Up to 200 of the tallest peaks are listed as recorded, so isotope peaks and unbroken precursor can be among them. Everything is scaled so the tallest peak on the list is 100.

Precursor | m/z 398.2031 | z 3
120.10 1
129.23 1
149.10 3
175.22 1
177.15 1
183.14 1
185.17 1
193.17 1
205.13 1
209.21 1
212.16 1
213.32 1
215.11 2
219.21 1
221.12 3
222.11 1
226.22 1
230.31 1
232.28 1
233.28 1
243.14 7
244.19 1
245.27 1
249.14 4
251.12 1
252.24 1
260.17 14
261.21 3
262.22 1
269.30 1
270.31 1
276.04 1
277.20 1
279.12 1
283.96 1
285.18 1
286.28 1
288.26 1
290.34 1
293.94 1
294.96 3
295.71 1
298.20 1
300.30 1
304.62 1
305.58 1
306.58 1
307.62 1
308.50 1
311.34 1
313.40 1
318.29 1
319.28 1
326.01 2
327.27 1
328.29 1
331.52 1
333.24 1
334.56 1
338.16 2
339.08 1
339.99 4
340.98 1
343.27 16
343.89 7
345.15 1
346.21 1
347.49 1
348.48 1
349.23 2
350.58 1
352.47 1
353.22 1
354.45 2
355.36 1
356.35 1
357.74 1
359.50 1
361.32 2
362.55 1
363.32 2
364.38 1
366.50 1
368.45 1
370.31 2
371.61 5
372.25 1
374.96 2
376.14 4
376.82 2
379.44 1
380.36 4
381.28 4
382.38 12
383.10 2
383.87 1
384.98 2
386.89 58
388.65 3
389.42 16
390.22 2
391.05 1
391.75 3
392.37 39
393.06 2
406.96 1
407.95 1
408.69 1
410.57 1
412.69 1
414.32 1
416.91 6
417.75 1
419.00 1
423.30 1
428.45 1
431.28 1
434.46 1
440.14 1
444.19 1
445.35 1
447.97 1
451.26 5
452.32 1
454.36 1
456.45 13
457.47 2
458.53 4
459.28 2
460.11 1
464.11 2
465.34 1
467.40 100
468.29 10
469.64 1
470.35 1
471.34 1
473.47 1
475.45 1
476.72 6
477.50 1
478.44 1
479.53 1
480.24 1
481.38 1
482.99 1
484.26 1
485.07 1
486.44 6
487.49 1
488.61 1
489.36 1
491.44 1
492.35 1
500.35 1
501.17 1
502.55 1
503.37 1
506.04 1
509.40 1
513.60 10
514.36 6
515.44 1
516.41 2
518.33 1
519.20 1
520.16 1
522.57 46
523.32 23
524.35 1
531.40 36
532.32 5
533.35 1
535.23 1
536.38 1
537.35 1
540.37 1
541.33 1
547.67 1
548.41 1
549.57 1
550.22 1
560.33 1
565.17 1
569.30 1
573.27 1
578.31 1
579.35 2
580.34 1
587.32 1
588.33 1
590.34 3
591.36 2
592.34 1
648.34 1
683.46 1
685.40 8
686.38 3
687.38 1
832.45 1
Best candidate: MQTFPHLYR (confident)
Chemical formula: C55H81N15O13S; Theoretical neutral mass: 1191.5859 Da; Precursor mass error: +1.3 ppm; Intensity explained: 45%; Observed mass: 1191.587 Da
Assignments: 338.16 [y2 +YR], 451.26 [y3 +L], 685.40 [y5 +PH], 416.91 [y6 2+ +F], 467.40 [y7 2+ +T], 531.40 [y8 2+ +Q], 260.17 [b2 +MQ], 371.61 [b6 2+], 522.57 [y8-H2O 2+], 243.14 [b2-NH3], 343.27 [y5 2+ or b3-H2O], 392.37 [precursor-H2O 3+], 452.32 [y3 M+1], 686.38 [y5 M+1]

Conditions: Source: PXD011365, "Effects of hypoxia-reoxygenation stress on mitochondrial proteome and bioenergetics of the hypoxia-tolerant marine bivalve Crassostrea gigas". The sample analysed here came from Magallana gigas. enzyme=trypsin. Low-resolution MS/MS; allow 0.5 m/z on fragment masses.